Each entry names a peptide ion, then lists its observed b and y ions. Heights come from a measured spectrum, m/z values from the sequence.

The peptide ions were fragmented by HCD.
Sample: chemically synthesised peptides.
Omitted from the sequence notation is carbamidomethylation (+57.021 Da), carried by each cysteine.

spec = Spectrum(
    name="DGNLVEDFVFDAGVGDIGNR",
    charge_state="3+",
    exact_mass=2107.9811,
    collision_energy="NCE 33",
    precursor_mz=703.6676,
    mass=np.array([173.0557, 175.1190, 287.0986, 289.1619, 346.1833, 400.1827, 459.2674, 499.2511, 574.2944, 628.2937, 631.3158, 730.3842, 743.3206, 787.4057, 858.4428, 890.3890, 973.4697, 989.4575, 1120.5382, 1219.6066]),
    relInt=np.array([50, 134, 353, 37, 204, 208, 568, 83, 159, 43, 999, 171, 41, 502, 207, 66, 223, 76, 219, 40]),
    ion=["b2", "y1", "b3", "y2", "y3", "b4", "y4", "b5", "y5", "b6", "y6", "y7", "b7", "y8", "y9", "b8", "y10", "b9", "y11", "y12"]
)

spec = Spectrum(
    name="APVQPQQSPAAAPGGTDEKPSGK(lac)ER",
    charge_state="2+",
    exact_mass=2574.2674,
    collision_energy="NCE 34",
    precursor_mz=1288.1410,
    mass=np.array([169.0972, 175.1190, 268.1656, 396.2242, 621.3355, 745.3839, 749.3940, 873.4789, 1002.5214, 1004.5160, 1075.5531, 1090.5326, 1146.5902, 1429.6918, 1500.7289, 1571.7660, 1739.8558, 1826.8879]),
    relInt=np.array([250, 90, 257, 638, 94, 601, 146, 224, 559, 95, 86, 296, 135, 999, 384, 160, 651, 144]),
    ion=["b2", "y1", "b3", "b4", "b6", "y6", "b7", "y7", "y8", "b10", "b11", "y21²⁺", "b12", "y13", "y14", "y15", "y17", "y18"]
)

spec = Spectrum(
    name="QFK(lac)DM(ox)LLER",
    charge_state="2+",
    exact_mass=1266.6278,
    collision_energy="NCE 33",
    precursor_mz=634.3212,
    mass=np.array([175.1190, 276.1343, 304.1616, 417.2456, 476.2504, 496.7577, 530.3297, 570.2919, 677.3651, 792.3920, 992.5081, 1139.5765]),
    relInt=np.array([664, 136, 499, 591, 74, 128, 392, 65, 400, 999, 531, 106]),
    ion=["y1", "b2", "y2", "y3", "b3", "y7²⁺", "y4", "y8²⁺", "y5", "y6", "y7", "y8"]
)

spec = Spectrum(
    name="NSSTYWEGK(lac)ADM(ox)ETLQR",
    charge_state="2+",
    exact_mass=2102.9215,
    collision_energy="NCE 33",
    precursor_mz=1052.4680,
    mass=np.array([175.1190, 202.0822, 289.1143, 303.1775, 390.1619, 416.2616, 517.3093, 553.2253, 646.3519, 739.3046, 776.3590, 793.3873, 868.3472, 908.4142, 908.4146, 979.4513, 1179.5674, 1236.5889, 1365.6315, 1551.7108, 1714.7742]),
    relInt=np.array([531, 725, 81, 235, 98, 236, 381, 81, 125, 91, 45, 324, 96, 355, 355, 684, 175, 999, 683, 430, 150]),
    ion=["y1", "b2", "b3", "y2", "b4", "y3", "y4", "b5", "y5", "b6", "y12²⁺", "y6", "b7", "y7", "y14²⁺", "y8", "y9", "y10", "y11", "y12", "y13"]
)

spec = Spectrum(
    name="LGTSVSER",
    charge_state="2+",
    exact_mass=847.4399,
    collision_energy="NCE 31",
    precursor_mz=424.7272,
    mass=np.array([171.1128, 175.1190, 245.6346, 272.1605, 289.1506, 304.1616, 339.6745, 391.1936, 490.2620, 577.2940, 674.3356, 678.3417, 735.3632]),
    relInt=np.array([404, 414, 30, 246, 79, 52, 40, 537, 488, 627, 22, 460, 999]),
    ion=["b2", "y1", "y4²⁺", "b3", "y5²⁺", "y2", "y6²⁺", "y3", "y4", "y5", "b7", "y6", "y7"]
)

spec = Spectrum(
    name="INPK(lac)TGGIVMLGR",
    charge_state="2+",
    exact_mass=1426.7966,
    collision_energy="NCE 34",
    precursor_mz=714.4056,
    mass=np.array([175.1190, 228.1343, 232.1404, 325.1870, 345.2245, 476.2650, 525.3031, 552.3157, 575.3334, 600.8421, 626.3508, 657.8635, 688.4174, 745.4389, 802.4604, 853.4778, 903.5081, 1103.6241, 1200.6769]),
    relInt=np.array([114, 143, 64, 10, 47, 79, 11, 37, 89, 879, 41, 12, 26, 74, 410, 16, 999, 189, 583]),
    ion=["y1", "b2", "y2", "b3", "y3", "y4", "b4", "y10²⁺", "y5", "y11²⁺", "b5", "y12²⁺", "y6", "y7", "y8", "b8", "y9", "y10", "y11"]
)

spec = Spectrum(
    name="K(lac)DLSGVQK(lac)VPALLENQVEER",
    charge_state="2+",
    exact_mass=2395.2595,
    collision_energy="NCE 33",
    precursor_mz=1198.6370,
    mass=np.array([175.1190, 304.1616, 316.1503, 429.2344, 433.2041, 672.3563, 774.3741, 800.4149, 903.4166, 1016.5007, 1099.5994, 1129.5848, 1297.6747, 1396.7430, 1596.8591, 1724.9177]),
    relInt=np.array([99, 55, 95, 76, 39, 64, 63, 38, 70, 53, 33, 46, 999, 171, 85, 89]),
    ion=["y1", "y2", "b2", "b3", "y3", "b6", "y6", "b7", "y7", "y8", "b9", "y9", "y11", "y12", "y13", "y14"]
)

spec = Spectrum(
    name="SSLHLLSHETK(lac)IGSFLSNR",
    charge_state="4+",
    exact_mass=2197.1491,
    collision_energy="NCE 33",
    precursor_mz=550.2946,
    mass=np.array([175.0713, 175.1190, 289.1619, 376.1939, 425.2143, 435.8981, 489.2780, 502.7616, 538.2984, 553.2855, 636.3464, 637.3388, 651.3824, 653.3435, 704.3796, 709.8856, 723.3784, 738.3963, 780.3999, 887.4783, 1004.5160, 1105.5636]),
    relInt=np.array([47, 395, 55, 999, 61, 53, 704, 97, 54, 89, 273, 109, 94, 360, 49, 103, 198, 126, 156, 84, 64, 97]),
    ion=["b2", "y1", "y2", "y3", "b4", "b11³⁺", "y4", "b9²⁺", "b5", "b10²⁺", "y5", "b17³⁺", "b6", "b11²⁺", "y18³⁺", "b12²⁺", "y6", "b13²⁺", "y7", "y15²⁺", "b9", "b10"]
)

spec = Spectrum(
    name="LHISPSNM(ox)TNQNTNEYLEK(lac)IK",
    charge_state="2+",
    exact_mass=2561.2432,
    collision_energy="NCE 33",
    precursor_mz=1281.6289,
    mass=np.array([147.1128, 251.1503, 260.1969, 364.2343, 451.2664, 460.3130, 589.3555, 702.4396, 865.5029]),
    relInt=np.array([47, 999, 107, 477, 238, 182, 142, 102, 114]),
    ion=["y1", "b2", "y2", "b3", "b4", "y3", "y4", "y5", "y6"]
)

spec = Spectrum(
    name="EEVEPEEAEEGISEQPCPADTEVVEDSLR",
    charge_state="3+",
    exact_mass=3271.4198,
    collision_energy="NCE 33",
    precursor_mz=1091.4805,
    mass=np.array([175.1190, 259.0925, 358.1609, 375.2350, 487.2035, 490.2620, 619.3046, 665.8279, 713.2988, 718.3730, 745.8432, 794.3696, 817.4414, 842.3414, 913.3785, 946.4840, 1042.4211, 1047.5317, 1162.5586, 1228.4852, 1233.5957, 1330.6486, 1490.6792, 1587.7319]),
    relInt=np.array([228, 443, 88, 405, 45, 159, 205, 75, 37, 242, 68, 93, 177, 31, 64, 138, 74, 440, 222, 48, 109, 999, 120, 574]),
    ion=["y1", "b2", "b3", "y3", "b4", "y4", "y5", "y12²⁺", "b6", "y6", "y13²⁺", "y14²⁺", "y7", "b7", "b8", "y8", "b9", "y9", "y10", "b11", "y11", "y12", "y13", "y14"]
)

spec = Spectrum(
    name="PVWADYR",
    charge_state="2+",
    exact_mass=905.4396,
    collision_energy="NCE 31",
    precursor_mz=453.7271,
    mass=np.array([175.1190, 197.1284, 338.1823, 355.6665, 383.2078, 453.2092, 454.2449, 524.2463, 569.2719, 710.3256, 809.3940]),
    relInt=np.array([146, 398, 875, 7, 44, 70, 92, 155, 33, 999, 264]),
    ion=["y1", "b2", "y2", "y5²⁺", "b3", "y3", "b4", "y4", "b5", "y5", "y6"]
)

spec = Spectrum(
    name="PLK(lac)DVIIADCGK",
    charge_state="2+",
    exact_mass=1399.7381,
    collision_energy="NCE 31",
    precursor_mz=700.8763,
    mass=np.array([147.1128, 204.1343, 211.1441, 332.1602, 388.7022, 411.2602, 526.2871, 550.2290, 625.3555, 738.4396, 851.5237, 990.4924, 1037.5878, 1190.6085, 1197.6184]),
    relInt=np.array([999, 269, 572, 17, 22, 648, 429, 48, 335, 215, 37, 18, 38, 19, 19]),
    ion=["y1", "y2", "b2", "y6²⁺", "y7²⁺", "b3", "b4", "y5", "b5", "b6", "b7", "y9", "b9", "y10", "b10"]
)

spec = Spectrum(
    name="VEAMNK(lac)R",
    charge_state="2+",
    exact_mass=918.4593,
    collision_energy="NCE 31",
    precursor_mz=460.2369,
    mass=np.array([175.1190, 229.1183, 300.1554, 310.6629, 346.1814, 375.2350, 410.7027, 431.1959, 489.2780, 545.2388, 620.3185, 691.3556, 745.3549, 820.3982]),
    relInt=np.array([91, 464, 114, 37, 25, 54, 5, 3, 236, 2, 258, 999, 1, 361]),
    ion=["y1", "b2", "b3", "y4²⁺", "y5²⁺", "y2", "y6²⁺", "b4", "y3", "b5", "y4", "y5", "b6", "y6"]
)